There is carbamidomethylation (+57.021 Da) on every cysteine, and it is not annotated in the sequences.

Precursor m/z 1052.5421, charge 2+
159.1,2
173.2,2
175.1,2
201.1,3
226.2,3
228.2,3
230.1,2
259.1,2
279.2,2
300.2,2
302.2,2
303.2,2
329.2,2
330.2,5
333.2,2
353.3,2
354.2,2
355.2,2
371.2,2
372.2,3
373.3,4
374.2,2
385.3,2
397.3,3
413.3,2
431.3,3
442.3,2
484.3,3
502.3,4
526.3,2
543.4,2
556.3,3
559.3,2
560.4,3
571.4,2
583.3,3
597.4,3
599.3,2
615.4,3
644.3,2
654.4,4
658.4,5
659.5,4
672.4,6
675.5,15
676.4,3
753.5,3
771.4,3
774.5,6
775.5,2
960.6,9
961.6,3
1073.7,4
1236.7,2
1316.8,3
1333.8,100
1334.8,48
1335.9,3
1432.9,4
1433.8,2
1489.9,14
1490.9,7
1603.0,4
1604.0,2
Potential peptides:
#1 ATAEELGVPYLGEVPFQQR, probability 99%
PTMs: none
Molecular formula: C95H146N24O30
Theoretical neutral mass: 2103.0637 Da
Precursor mass error: +2.8 ppm
Share of listed intensity explained: 79%
Bonds covered: 14 of 18
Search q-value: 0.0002
Protein: MRP protein, putative (Tb11.01.3600, Q383A7)
Protein's organism: Trypanosoma brucei
Measured neutral mass: 2103.070 Da
Order not fixed by the main ion series: A1-T2, A3-E4, G12-E13, P15-F16
Peaks accounted for: 175.1 (y(1)+), 303.2 (y(2)+), 431.3 (y(3)+), 675.5 (y(5)+), 774.5 (y(6)+), 960.6 (y(8)+), 1073.7 (y(9)+), 1236.7 (y(10)+), 1333.8 (y(11)+), 1432.9 (y(12)+), 1489.9 (y(13)+), 1603.0 (y(14)+), 173.2 (b(2)+), 373.3 (b(4)+), 502.3 (b(5)+), 615.4 (b(6)+), 672.4 (b(7)+), 771.4 (b(8)+), 413.3 (y(3)-H2O+), 560.4 (y(4)-H2O+), 1316.8 (y(11)-NH3+), 226.2 (b(3)-H2O+), 355.2 (b(4)-H2O+), 484.3 (b(5)-H2O+), 597.4 (b(6)-H2O+), 654.4 (b(7)-H2O+), 753.5 (b(8)-H2O+), 676.4 (y(5)+ isotope), 775.5 (y(6)+ isotope), 961.6 (y(8)+ isotope), 1334.8 (y(11)+ isotope), 1433.8 (y(12)+ isotope), 1490.9 (y(13)+ isotope), 1604.0 (y(14)+ isotope)

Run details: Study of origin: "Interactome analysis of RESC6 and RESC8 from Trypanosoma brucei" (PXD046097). organism=Trypanosoma brucei. Recorded for this sample: strain: procyclic form 29-13; material: mitochondrial extract; extract: streptavidin pulldown of biotinylated proteins; genotype: RESC8-TurboID, RESC14 RNAi. The peptides come from proteins digested with trypsin. How were the spectra acquired? On Orbitrap Fusion Lumos, using HCD. Fragments were measured at unit resolution, so match them within 0.5 m/z.